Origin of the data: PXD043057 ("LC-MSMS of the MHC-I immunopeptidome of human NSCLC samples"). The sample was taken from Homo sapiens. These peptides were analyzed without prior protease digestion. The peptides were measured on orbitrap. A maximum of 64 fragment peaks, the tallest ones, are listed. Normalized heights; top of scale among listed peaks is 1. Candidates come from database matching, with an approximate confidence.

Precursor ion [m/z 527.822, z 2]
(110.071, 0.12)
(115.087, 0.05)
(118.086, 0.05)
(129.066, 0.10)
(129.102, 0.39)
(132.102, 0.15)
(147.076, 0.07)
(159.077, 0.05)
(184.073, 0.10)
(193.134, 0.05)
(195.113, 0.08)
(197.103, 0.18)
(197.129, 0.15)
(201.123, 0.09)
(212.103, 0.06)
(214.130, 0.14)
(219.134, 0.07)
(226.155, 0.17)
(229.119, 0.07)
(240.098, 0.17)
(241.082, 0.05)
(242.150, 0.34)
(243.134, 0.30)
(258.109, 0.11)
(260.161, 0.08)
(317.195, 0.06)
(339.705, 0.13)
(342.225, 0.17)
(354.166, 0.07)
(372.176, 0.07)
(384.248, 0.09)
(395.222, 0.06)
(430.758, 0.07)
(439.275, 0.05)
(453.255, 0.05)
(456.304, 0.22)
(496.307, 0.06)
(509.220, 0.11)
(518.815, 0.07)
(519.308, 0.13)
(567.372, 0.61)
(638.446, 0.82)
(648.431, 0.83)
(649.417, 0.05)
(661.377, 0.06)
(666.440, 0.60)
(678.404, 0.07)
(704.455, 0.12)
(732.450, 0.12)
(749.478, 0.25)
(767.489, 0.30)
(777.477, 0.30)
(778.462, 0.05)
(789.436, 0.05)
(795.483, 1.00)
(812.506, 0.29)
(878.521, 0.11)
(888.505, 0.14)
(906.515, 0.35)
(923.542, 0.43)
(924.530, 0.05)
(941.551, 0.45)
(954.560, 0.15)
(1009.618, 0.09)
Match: GRKPKVEQL [near certain]
PTMs: none
Molecular formula: C46H83N15O13
Calculated monoisotopic mass: 1053.6295 Da
Intensity explained: 64%
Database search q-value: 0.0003
Source protein: Transforming growth factor beta-1 proprotein (TGFB1, P01137)
Residues: 371-379
Organism: Homo sapiens
Order not shown by the fragments: G1-R2
Peaks accounted for:
(110.071, 0.12) (n/a)
(115.087, 0.05) (n/a)
(118.086, 0.05) (n/a)
(129.066, 0.10) (n/a)
(129.102, 0.39) (n/a)
(132.102, 0.15) (y1)
(147.076, 0.07) (n/a)
(159.077, 0.05) (n/a)
(184.073, 0.10) (n/a)
(193.134, 0.05) (n/a)
(195.113, 0.08) (n/a)
(197.103, 0.18) (b2-NH3)
(197.129, 0.15) (n/a)
(201.123, 0.09) (VE-CO internal)
(212.103, 0.06) (n/a)
(214.130, 0.14) (b2)
(219.134, 0.07) (n/a)
(226.155, 0.17) (KP internal)
(229.119, 0.07) (VE internal)
(240.098, 0.17) (EQ-H2O internal)
(241.082, 0.05) (n/a)
(242.150, 0.34) (y2-H2O)
(243.134, 0.30) (y2-NH3)
(258.109, 0.11) (EQ internal)
(260.161, 0.08) (y2)
(317.195, 0.06) (n/a)
(339.705, 0.13) (n/a)
(342.225, 0.17) (b3)
(354.166, 0.07) (n/a)
(372.176, 0.07) (y3-NH3)
(384.248, 0.09) (n/a)
(395.222, 0.06) (n/a)
(430.758, 0.07) (n/a)
(439.275, 0.05) (b4)
(453.255, 0.05) (n/a)
(456.304, 0.22) (n/a)
(496.307, 0.06) (n/a)
(509.220, 0.11) (n/a)
(518.815, 0.07) (precursor-H2O++)
(519.308, 0.13) (precursor-NH3++)
(567.372, 0.61) (b5)
(638.446, 0.82) (a6)
(648.431, 0.83) (b6-H2O)
(649.417, 0.05) (b6-NH3)
(661.377, 0.06) (n/a)
(666.440, 0.60) (b6)
(678.404, 0.07) (n/a)
(704.455, 0.12) (n/a)
(732.450, 0.12) (n/a)
(749.478, 0.25) (n/a)
(767.489, 0.30) (a7)
(777.477, 0.30) (b7-H2O)
(778.462, 0.05) (b7-NH3)
(789.436, 0.05) (n/a)
(795.483, 1.00) (b7)
(812.506, 0.29) (n/a)
(878.521, 0.11) (n/a)
(888.505, 0.14) (n/a)
(906.515, 0.35) (b8-NH3)
(923.542, 0.43) (b8)
(924.530, 0.05) (n/a)
(941.551, 0.45) (n/a)
(954.560, 0.15) (n/a)
(1009.618, 0.09) (n/a)